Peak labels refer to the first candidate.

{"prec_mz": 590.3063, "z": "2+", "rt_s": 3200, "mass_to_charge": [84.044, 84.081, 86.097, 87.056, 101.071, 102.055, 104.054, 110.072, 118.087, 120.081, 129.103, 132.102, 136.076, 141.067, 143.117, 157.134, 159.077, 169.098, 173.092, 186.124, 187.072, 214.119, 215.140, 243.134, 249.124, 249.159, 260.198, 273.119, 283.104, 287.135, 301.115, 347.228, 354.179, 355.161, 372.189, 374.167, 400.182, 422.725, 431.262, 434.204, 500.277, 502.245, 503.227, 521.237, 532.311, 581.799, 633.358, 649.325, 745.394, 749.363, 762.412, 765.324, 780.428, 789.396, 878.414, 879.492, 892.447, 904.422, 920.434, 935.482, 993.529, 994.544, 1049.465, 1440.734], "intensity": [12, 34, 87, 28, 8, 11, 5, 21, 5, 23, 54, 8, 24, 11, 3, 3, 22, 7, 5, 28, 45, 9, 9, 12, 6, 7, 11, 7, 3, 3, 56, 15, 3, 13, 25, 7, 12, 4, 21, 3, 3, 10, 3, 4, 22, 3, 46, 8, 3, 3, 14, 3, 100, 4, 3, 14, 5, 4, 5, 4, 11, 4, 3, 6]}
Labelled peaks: y1 = 132.10 | y2 = 260.20 | y3 = 347.23 | y5 = 532.31 | y6 = 633.36 | y7 = 780.43 | y8 = 879.49 | y9 = 993.53 | b2 = 187.07 | b3 = 301.12 | b4 = 400.18 | y7-18 = 762.41 | b3-18 = 283.10 | a2 = 159.08 | a3 = 273.12 | a4 = 372.19 | precursor-17^2 = 581.80 | NV-28 internal = 186.12 | NV internal = 214.12 | FT internal = 249.12 | TGQ internal = 287.14 | TGQS internal = 374.17 | FTGQ internal = 434.20 | Imm-E-18 = 84.04 | Imm-K-17 = 84.08 | Imm-L/I = 86.10 | Imm-N = 87.06 | Imm-Q = 101.07 | Imm-E = 102.06 | Imm-F = 120.08
Peptide candidates:
#1 GENVFTGQSKI | 0.99
Modifications: none
Elemental formula: C51H82N14O18
Theoretical neutral mass: 1178.5932 Da
Mass error: +4.1 ppm
Protein match: N-lysine methyltransferase KMT5A (KMT5A, Q9NQR1)
Residues the ladder does not order: G1-E2, G7-Q8

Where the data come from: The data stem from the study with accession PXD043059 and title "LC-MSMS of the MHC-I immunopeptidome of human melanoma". The specimen is from Homo sapiens. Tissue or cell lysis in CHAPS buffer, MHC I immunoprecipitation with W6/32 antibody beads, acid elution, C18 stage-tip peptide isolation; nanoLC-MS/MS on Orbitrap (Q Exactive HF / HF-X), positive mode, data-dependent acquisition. No protease was used to prepare these peptides.